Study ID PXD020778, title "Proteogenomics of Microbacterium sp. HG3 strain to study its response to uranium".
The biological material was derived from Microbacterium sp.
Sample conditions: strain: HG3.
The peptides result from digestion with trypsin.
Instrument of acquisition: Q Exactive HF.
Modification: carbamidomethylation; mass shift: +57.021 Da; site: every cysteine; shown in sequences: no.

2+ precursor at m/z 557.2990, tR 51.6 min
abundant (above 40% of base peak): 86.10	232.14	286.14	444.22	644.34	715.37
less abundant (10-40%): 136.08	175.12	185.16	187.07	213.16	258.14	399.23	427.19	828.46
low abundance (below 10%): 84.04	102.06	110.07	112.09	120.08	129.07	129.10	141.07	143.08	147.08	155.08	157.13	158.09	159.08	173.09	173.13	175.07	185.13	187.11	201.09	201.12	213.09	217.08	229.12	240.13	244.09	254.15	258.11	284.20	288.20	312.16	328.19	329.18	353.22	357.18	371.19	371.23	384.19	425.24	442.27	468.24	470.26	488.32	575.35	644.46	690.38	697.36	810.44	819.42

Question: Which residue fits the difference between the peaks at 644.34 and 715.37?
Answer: The residue matching the gap of 71.03 is alanine (A), residue mass 71.04.

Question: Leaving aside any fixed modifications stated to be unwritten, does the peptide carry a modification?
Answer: None to report.

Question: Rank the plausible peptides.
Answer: ADVLASLPDGR
Estimated probability: 0.99

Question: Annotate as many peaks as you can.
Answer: y1 at 175.12 | y2 at 232.14 | y4 at 444.22 | y6 at 644.34 | y7 at 715.37 | y8 at 828.46 | b2 at 187.07 | b3 at 286.14 | b4 at 399.23 | b5 at 470.26 | y1-17 at 158.09 | y4-17 at 427.19 | y7-18 at 697.36 | y8-18 at 810.44 | a2 at 159.08 | a3 at 258.14 | a4 at 371.23 | a5 at 442.27 | int. LA-28 at 157.13 | int. SL-28 at 173.13 | int. LA at 185.13 | int. VL-28 at 185.16 | int. SL at 201.12 | int. PD at 213.09 | int. VL at 213.16 | int. VLA at 284.20 | int. DVL at 328.19 | imm(L/I) at 86.10 | imm(R-17) at 112.09

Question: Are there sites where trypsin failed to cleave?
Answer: Missed sites: 0.

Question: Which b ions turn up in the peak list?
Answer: b2, b3, b4 and b5.

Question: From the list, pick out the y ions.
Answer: y1, y2, y4, y6, y7 and y8.